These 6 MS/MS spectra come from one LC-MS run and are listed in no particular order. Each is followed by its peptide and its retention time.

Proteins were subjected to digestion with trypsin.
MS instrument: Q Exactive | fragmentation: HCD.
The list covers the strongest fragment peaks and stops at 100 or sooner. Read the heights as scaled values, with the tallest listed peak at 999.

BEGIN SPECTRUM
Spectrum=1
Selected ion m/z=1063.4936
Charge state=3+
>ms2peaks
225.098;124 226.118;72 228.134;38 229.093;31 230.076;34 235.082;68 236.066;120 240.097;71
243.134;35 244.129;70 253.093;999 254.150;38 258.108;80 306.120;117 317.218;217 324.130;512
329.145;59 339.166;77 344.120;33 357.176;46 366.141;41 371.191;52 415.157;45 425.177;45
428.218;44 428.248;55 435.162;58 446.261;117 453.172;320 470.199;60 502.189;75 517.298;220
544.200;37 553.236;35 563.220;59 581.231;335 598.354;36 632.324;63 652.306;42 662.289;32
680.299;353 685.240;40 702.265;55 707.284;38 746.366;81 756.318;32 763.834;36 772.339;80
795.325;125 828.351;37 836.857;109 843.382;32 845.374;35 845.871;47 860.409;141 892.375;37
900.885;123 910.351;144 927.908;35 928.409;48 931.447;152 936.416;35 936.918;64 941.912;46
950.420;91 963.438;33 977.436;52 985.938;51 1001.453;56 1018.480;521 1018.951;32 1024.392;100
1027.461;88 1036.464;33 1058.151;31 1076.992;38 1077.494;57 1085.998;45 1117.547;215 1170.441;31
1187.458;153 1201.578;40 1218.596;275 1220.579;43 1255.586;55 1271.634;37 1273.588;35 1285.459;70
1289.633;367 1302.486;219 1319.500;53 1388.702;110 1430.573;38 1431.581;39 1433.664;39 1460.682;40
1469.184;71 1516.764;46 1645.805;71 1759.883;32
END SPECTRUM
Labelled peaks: 225.098 = a(2)+, 228.134 = internal QV, 229.093 = internal NN, 230.076 = internal DN, 235.082 = b(2)-H2O+, 240.097 = internal EQ-H2O, 243.134 = internal IE, 244.129 = internal DK, 253.093 = b(2)+, 258.108 = internal EQ, 306.120 = b(3)-H2O+, 317.218 = y(3)+, 324.130 = b(3)+, 329.145 = internal AEQ, 339.166 = internal EQV-H2O, 344.120 = internal NND, 357.176 = internal EQV, 371.191 = internal IEQ, 415.157 = internal ANND, 425.177 = a(4)+, 428.248 = y(4)-H2O+, 435.162 = b(4)-H2O+, 446.261 = y(4)+, 453.172 = b(4)+, 517.298 = y(5)+, 553.236 = a(5)+, 563.220 = b(5)-H2O+, 581.231 = b(5)+, 632.324 = y(6)+, 652.306 = a(6)+, 662.289 = b(6)-H2O+, 680.299 = b(6)+, 707.284 = b(12)-NH3++, 746.366 = y(7)+, 772.339 = b(13)++, 795.325 = b(7)+, 828.351 = b(14)-NH3++, 836.857 = b(14)++, 843.382 = y(8)-NH3+, 860.409 = y(8)+, 892.375 = b(15)-NH3++, 900.885 = b(15)++, 910.351 = b(8)+, 931.447 = y(9)+, 941.912 = b(16)-NH3++, 950.420 = b(16)++, 985.938 = b(17)++, 1001.453 = y(10)-NH3+, 1018.480 = y(10)+, 1024.392 = b(9)+, 1027.461 = b(18)-H2O++, 1036.464 = b(18)++, 1076.992 = b(19)-H2O++, 1077.494 = b(19)-H2O++ isotope, 1085.998 = b(19)++, 1117.547 = y(11)+, 1170.441 = b(10)-NH3+, 1187.458 = b(10)+, 1201.578 = y(12)-NH3+, 1218.596 = y(12)+, 1285.459 = b(11)-NH3+, 1289.633 = y(13)+, 1302.486 = b(11)+, 1388.702 = y(14)+, 1430.573 = b(12)+, 1431.581 = b(12)+ isotope, 1516.764 = y(15)+, 1645.805 = y(16)+
Assignment: DHAEQVDDNYDKIEQVATVSANNDAEIGK
Confidence: almost certain
tR = 24.3 min

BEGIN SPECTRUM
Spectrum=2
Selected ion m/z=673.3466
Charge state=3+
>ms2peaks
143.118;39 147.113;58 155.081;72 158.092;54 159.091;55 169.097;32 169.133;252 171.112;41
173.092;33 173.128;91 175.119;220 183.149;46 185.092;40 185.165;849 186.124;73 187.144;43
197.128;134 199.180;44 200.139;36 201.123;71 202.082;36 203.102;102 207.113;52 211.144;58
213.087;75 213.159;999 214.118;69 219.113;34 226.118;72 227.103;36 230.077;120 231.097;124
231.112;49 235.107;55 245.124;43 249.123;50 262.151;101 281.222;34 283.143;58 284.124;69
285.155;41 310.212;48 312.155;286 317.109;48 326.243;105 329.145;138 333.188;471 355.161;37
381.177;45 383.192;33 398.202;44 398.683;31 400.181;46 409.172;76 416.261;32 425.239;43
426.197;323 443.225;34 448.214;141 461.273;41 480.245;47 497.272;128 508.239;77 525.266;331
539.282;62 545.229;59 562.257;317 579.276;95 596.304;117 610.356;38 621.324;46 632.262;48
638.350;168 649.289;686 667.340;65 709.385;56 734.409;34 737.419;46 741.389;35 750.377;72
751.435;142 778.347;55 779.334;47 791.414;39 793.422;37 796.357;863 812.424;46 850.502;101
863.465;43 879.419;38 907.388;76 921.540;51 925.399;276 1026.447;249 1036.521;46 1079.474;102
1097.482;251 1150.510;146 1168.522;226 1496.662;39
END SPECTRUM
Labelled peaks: 143.118 = internal VA-CO, 155.081 = internal AT-H2O, 158.092 = y(1)-NH3+, 169.133 = internal PV-CO, 171.112 = internal VA, 173.092 = internal AT, 175.119 = y(1)+, 183.149 = internal LP-CO, 185.165 = a(2)+, 186.124 = internal NV-CO, 197.128 = internal PV, 202.082 = internal SN, 203.102 = internal TE-CO, 207.113 = internal FS-CO, 211.144 = internal LP, 213.087 = internal TE-H2O, 213.159 = b(2)+, 214.118 = internal NV, 230.077 = internal DN, 231.097 = internal TE, 235.107 = internal FS, 245.124 = y(2)-NH3+, 262.151 = y(2)+, 285.155 = internal NVA, 310.212 = internal VLP, 312.155 = internal PVD, 317.109 = internal SND, 326.243 = b(3)+, 329.145 = internal VDN, 333.188 = y(3)+, 398.683 = y(7)++, 400.181 = internal DNVA, 425.239 = internal LPVD, 426.197 = internal PVDN, 448.214 = y(4)+, 525.266 = internal PVDNV, 545.229 = y(5)-NH3+, 562.257 = y(5)+, 596.304 = internal PVDNVA, 632.262 = y(6)-NH3+, 649.289 = y(6)+, 667.340 = p-H2O+++, 734.409 = b(7)-NH3+, 751.435 = b(7)+, 778.347 = y(7)-H2O+, 779.334 = y(7)-NH3+, 796.357 = y(7)+, 850.502 = b(8)+, 907.388 = y(8)-H2O+, 921.540 = b(9)+, 925.399 = y(8)+, 1026.447 = y(9)+, 1079.474 = y(10)-H2O+, 1097.482 = y(10)+, 1150.510 = y(11)-H2O+, 1168.522 = y(11)+, 1496.662 = y(14)+
Assignment: IVLPVDNVAATEFSNDASR
Confidence: almost certain
tR = 36.1 min

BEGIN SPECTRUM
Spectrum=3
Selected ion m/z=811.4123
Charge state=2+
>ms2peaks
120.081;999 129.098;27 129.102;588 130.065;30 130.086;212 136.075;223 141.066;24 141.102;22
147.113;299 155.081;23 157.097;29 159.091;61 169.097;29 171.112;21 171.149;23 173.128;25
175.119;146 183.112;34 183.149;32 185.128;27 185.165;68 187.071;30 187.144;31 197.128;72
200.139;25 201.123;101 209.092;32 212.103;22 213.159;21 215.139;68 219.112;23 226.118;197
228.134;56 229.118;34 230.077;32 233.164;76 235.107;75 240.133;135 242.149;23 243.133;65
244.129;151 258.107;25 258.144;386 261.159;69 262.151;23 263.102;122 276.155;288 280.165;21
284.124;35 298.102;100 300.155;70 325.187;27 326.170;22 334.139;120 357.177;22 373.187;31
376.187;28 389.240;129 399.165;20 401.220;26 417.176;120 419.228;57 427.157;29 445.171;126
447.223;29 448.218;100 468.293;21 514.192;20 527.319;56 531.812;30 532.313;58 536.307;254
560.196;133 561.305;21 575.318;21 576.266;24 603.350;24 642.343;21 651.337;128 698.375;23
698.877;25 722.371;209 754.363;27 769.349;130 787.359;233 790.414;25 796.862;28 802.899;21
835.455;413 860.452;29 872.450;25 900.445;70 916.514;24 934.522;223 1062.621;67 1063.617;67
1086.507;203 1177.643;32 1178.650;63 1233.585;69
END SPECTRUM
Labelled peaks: 120.081 = imm(F), 129.102 = y(1)-H2O+, 130.086 = y(1)-NH3+, 147.113 = y(1)+, 185.128 = internal LA, 185.165 = internal VL-CO, 187.071 = internal DA, 213.159 = internal VL, 215.139 = internal LE-CO, 219.112 = internal AF, 233.164 = internal FL-CO, 235.107 = internal FD-CO, 243.133 = internal LE, 244.129 = internal DK, 258.144 = y(2)-H2O+, 261.159 = internal FL, 263.102 = internal FD, 276.155 = y(2)+, 298.102 = b(3)+, 300.155 = internal LAD, 334.139 = internal DAF, 376.187 = internal DFL, 389.240 = y(3)+, 417.176 = a(4)+, 427.157 = b(4)-H2O+, 445.171 = b(4)+, 447.223 = internal LADF, 531.812 = y(9)++, 536.307 = y(4)+, 560.196 = b(5)+, 651.337 = y(5)+, 698.375 = y(12)++, 698.877 = y(12)++ isotope, 722.371 = y(6)+, 769.349 = b(7)-H2O+, 787.359 = b(7)+, 802.899 = p-NH3++, 835.455 = y(7)+, 872.450 = a(8)+, 900.445 = b(8)+, 916.514 = y(8)-H2O+, 934.522 = y(8)+, 1062.621 = y(9)+, 1063.617 = y(9)+ isotope, 1086.507 = b(10)+, 1177.643 = y(10)+, 1233.585 = b(11)+
Assignment: [-17.0265]-QDAFDKVLADFLEK
Confidence: almost certain
tR = 64.7 min

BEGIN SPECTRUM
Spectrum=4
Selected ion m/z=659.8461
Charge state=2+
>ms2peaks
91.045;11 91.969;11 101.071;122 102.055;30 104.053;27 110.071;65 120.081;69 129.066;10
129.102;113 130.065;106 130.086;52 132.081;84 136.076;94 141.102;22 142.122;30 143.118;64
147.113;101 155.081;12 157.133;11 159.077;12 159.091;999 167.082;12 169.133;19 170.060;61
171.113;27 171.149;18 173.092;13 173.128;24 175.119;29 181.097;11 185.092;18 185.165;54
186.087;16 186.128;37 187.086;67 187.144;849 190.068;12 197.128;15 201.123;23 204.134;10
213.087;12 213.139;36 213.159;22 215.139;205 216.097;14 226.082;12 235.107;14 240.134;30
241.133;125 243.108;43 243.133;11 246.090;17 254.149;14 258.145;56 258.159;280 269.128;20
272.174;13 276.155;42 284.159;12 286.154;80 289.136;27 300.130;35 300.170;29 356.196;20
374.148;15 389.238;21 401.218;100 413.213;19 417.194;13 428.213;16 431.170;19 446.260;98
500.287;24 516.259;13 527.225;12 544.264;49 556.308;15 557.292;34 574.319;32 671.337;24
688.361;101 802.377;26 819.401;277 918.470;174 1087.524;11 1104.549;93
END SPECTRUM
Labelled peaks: 101.071 = imm(Q), 102.055 = imm(E), 104.053 = imm(M), 129.102 = y(1)-H2O+, 130.086 = y(1)-NH3+, 143.118 = internal GL-CO, 147.113 = y(1)+, 159.091 = imm(W), 171.113 = internal GL, 186.087 = internal QG, 187.144 = a(2)+, 197.128 = b(2)-H2O+, 215.139 = b(2)+, 243.108 = internal NQ, 243.133 = internal LE, 246.090 = internal MN, 258.145 = y(2)-H2O+, 258.159 = internal WV-CO, 272.174 = internal LW-CO, 276.155 = y(2)+, 286.154 = internal WV, 300.130 = internal NQG, 300.170 = internal LW, 374.148 = internal MNQ, 389.238 = y(3)+, 401.218 = b(3)+, 413.213 = internal NQGL, 417.194 = internal WVM, 428.213 = internal QGLE, 431.170 = internal MNQG, 446.260 = y(4)+, 500.287 = b(4)+, 544.264 = y(9)-NH3++, 556.308 = y(5)-H2O+, 557.292 = y(5)-NH3+, 574.319 = y(5)+, 671.337 = y(6)-NH3+, 688.361 = y(6)+, 802.377 = y(7)-NH3+, 819.401 = y(7)+, 918.470 = y(8)+, 1087.524 = y(9)-NH3+, 1104.549 = y(9)+
Assignment: TLWVMNQGLEK
Confidence: almost certain
tR = 27.9 min

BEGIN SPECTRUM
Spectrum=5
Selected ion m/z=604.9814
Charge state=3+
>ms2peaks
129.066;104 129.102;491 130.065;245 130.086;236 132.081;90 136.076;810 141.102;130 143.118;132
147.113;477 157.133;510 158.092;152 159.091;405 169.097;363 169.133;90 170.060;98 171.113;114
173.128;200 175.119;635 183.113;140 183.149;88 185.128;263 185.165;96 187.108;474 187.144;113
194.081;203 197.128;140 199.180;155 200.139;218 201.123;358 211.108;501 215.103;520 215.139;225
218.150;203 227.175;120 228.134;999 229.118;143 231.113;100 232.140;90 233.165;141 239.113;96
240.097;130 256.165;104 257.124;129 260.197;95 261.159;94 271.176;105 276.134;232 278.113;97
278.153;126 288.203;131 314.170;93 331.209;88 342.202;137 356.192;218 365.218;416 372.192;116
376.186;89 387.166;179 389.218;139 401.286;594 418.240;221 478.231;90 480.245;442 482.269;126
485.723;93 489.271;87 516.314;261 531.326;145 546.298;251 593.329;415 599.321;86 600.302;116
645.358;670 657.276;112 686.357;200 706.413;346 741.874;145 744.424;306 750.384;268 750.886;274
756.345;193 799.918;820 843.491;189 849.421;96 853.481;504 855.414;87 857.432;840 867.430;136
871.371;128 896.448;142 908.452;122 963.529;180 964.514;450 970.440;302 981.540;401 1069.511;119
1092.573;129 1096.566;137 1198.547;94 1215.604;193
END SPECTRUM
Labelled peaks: 158.092 = y(1)-NH3+, 175.119 = y(1)+, 187.108 = a(2)+, 215.103 = b(2)+, 271.176 = y(2)-NH3+, 288.203 = y(2)+, 314.170 = b(3)+, 342.202 = internal DIL, 401.286 = y(3)+, 485.723 = b(8)++, 516.314 = y(4)+, 645.358 = y(5)+, 686.357 = y(11)++, 741.874 = y(12)-NH3++, 744.424 = y(6)+, 750.384 = y(12)++, 750.886 = y(12)++ isotope, 799.918 = y(13)++, 843.491 = y(7)+, 855.414 = b(7)+, 857.432 = y(14)++, 970.440 = b(8)+, 1069.511 = b(9)+, 1215.604 = y(10)+
Assignment: VDVQRPC[+57.0215]DVVEDILR
Confidence: almost certain
tR = 35.9 min

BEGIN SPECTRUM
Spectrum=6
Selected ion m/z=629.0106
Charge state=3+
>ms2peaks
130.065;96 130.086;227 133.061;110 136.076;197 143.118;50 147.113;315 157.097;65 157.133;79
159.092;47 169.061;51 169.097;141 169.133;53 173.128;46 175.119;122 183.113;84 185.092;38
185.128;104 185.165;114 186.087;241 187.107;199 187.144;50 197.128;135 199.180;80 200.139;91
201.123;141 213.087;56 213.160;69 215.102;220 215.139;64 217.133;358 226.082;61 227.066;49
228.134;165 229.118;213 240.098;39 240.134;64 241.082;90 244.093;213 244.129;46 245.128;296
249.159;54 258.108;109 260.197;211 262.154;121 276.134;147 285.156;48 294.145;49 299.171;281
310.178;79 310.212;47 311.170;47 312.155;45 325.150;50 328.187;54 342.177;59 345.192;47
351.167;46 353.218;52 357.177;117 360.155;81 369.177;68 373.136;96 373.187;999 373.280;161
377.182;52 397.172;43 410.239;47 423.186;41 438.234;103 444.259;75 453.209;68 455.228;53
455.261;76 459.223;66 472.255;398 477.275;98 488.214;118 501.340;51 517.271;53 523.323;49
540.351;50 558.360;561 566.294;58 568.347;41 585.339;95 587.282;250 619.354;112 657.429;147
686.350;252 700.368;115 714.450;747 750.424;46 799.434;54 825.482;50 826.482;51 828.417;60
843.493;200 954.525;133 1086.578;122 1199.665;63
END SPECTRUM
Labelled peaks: 130.086 = y(1)-NH3+, 147.113 = y(1)+, 187.107 = a(2)+, 187.144 = y(3)++, 215.102 = b(2)+, 260.197 = y(2)+, 285.156 = internal VGQ, 294.145 = b(3)-H2O+, 299.171 = internal GQL, 312.155 = b(3)+, 328.187 = internal VLD, 342.177 = internal GVGQ, 357.177 = internal LDQ, 360.155 = internal DPF, 373.136 = internal DQE, 373.187 = internal PFQ, 373.280 = y(3)+, 459.223 = b(4)+, 472.255 = internal PFQV, 477.275 = y(9)-H2O++, 488.214 = internal DPFQ, 501.340 = y(4)+, 558.360 = y(5)+, 585.339 = internal PFQVL, 587.282 = b(5)+, 657.429 = y(6)+, 686.350 = b(6)+, 700.368 = internal PFQVLD, 714.450 = y(7)+, 799.434 = b(7)+, 825.482 = y(8)-H2O+, 826.482 = y(8)-H2O+ isotope, 843.493 = y(8)+, 954.525 = y(9)-NH3+, 1086.578 = y(10)+, 1199.665 = y(11)+
Assignment: VDPFQVLDQEGVGQLIK
Confidence: almost certain
tR = 53.2 min